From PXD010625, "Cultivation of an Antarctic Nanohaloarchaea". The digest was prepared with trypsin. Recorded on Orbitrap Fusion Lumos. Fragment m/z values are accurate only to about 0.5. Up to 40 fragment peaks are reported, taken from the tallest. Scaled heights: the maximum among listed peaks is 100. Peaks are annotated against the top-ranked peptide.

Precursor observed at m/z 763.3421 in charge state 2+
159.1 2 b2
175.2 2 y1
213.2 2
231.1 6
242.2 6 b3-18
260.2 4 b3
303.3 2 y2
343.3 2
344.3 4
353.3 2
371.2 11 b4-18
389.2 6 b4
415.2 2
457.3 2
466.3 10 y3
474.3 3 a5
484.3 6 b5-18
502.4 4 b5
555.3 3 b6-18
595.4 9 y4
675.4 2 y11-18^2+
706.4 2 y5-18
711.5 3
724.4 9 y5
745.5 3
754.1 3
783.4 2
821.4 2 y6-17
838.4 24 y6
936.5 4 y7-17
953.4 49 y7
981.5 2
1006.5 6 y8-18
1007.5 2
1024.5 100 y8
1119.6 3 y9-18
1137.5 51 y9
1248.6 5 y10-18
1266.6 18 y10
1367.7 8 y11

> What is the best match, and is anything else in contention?
SATELADNEEYQR, probability 99%

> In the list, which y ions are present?
y1, y2, y3, y4, y5, y6, y7, y8, y9, y10 and y11.